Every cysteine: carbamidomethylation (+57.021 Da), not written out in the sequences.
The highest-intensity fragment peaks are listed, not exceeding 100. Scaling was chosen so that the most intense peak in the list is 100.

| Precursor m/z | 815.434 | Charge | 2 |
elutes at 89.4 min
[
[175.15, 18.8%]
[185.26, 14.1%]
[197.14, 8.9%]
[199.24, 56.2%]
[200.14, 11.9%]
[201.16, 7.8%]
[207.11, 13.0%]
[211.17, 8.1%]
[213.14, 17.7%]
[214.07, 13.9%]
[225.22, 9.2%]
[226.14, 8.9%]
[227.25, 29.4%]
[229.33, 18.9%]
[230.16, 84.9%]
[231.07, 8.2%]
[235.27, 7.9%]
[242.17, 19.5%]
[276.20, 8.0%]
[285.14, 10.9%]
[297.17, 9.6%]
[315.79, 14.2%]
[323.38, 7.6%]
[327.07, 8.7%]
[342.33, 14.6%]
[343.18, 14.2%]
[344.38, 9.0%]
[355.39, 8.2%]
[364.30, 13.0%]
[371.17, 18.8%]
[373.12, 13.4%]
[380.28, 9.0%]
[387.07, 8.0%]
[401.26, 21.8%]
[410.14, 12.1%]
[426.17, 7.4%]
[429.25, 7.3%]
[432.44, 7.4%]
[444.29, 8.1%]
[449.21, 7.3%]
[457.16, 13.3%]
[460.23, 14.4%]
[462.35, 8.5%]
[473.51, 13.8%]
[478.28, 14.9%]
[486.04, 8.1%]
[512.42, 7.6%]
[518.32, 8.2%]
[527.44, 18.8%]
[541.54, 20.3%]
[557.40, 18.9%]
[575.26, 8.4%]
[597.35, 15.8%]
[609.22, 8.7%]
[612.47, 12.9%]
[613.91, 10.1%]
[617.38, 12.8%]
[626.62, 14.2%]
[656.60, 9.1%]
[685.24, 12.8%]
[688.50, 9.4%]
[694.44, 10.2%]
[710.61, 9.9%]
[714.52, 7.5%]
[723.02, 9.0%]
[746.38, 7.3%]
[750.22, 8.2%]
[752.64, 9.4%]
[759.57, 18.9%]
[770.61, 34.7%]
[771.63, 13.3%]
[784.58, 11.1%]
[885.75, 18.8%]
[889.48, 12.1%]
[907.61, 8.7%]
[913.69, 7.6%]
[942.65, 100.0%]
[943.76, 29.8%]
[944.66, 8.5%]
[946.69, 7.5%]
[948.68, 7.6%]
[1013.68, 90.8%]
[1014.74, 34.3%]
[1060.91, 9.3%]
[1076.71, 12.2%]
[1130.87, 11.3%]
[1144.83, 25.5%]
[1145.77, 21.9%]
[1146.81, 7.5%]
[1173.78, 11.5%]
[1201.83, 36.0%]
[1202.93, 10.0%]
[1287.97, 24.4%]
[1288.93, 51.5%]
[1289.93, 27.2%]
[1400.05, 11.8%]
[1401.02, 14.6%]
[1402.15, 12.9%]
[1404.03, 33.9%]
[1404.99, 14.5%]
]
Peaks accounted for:
y1+ +R: 175.15
y5+: 557.40
y6+ +V: 656.60
y7+ +N: 770.61
y8+ +D: 885.75
y9+ +G: 942.65
y10+ +A: 1013.68
y11+ +M: 1144.83
y12+ +G: 1201.83
y13+ +S: 1288.93
y14+ +D: 1404.03
b2+ +LL: 227.25
b3+ +D: 342.33
b4+ +S: 429.25
b6+ +GM: 617.38
b7+ +A: 688.50
y7-H2O+: 752.64
a2+: 199.24
a10+: 946.69
y3+ or a4+: 401.26
y7+ isotope: 771.63
y9+ isotope: 943.76
y10+ isotope: 1014.74
y11+ isotope: 1145.77
y12+ isotope: 1202.93
y13+ isotope: 1289.93
y14+ isotope: 1404.99
Likeliest peptide: LLDSGMAGDNVGVLLR (confident, 99%)
Modifications: none; Theoretical neutral mass: 1628.8556 Da; Explained intensity: 46%; Bond coverage: 11 of 15; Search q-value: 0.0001; Protein: Elongation factor Tu (tufA, Q9R342); Residues: 276-291; Taxon: Deinococcus radiodurans; Observed mass: 1628.853 Da

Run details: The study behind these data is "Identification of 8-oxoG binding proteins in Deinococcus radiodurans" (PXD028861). Species: Deinococcus radiodurans R1 = ATCC 13939 = DSM 20539. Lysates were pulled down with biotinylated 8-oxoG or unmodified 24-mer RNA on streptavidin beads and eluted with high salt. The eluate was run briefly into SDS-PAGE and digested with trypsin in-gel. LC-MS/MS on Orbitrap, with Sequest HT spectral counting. The proteins underwent trypsin digestion. The fragments were produced by HCD. Expect fragment mass errors of up to 0.5 m/z.